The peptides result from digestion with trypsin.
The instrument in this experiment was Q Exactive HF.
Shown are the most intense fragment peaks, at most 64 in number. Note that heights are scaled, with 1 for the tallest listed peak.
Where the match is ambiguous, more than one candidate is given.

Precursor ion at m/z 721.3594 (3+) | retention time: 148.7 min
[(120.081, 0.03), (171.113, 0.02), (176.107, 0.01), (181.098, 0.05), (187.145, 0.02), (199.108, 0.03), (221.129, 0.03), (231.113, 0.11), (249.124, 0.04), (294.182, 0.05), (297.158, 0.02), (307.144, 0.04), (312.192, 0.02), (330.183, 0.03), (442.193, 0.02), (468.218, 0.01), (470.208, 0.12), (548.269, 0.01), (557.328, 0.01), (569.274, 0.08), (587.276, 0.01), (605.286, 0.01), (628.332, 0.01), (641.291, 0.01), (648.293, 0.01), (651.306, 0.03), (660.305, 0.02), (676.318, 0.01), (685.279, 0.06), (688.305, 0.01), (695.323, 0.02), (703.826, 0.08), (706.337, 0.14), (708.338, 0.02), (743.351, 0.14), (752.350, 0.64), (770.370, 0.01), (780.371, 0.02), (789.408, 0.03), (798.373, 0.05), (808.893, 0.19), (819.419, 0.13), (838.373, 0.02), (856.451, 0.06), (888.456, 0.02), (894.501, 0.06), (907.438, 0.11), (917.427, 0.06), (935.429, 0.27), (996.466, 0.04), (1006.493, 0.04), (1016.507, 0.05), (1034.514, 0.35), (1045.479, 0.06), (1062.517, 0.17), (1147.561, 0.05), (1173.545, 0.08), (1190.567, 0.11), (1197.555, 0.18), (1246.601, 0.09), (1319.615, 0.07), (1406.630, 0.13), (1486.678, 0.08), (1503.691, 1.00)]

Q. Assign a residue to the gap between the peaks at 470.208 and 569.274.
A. Difference 99.066, in line with valine (V) (residue mass 99.068).

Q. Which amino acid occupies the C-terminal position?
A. Residue: lysine (K).

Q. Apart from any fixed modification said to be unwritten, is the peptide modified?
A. The answer is yes: carbamidomethylation on C17.

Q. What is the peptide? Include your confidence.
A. FTVPTLPSEQQDLHVYC(cam)K
Match confidence: 0.99

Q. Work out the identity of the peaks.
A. y2 at 307.144, y3 at 470.208, y4 at 569.274, y5 at 706.337, y6 at 819.419, y8 at 1062.517, y9 at 1190.567, y10 at 1319.615, y10++ at 660.305, y11 at 1406.630, y11++ at 703.826, y12 at 1503.691, y12++ at 752.350, y13++ at 808.893, b2 at 249.124, y7-NH3 at 917.427, y8-NH3 at 1045.479, y9-NH3 at 1173.545, y9-NH3++ at 587.276, y10-H2O++ at 651.306, y12-NH3 at 1486.678, y12-H2O++ at 743.351, b2-H2O at 231.113, b3-H2O at 330.183, a2 at 221.129, internal PT-CO at 171.113, internal PT-H2O at 181.098, internal PT at 199.108, internal PTL-H2O at 294.182, internal PTL at 312.192, internal PSEQ at 442.193, internal PSEQQD at 685.279, imm. F at 120.081

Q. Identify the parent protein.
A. SRS22A (BN1205_036210, A0A0F7V075, Toxoplasma gondii), residues 181 to 198; number of other genes with the same peptide: 1.

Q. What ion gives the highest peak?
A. The ion y12 gives the peak at m/z 1503.691; it corresponds to the last 12 residues (PSEQQDLHVYCK), charge 1+.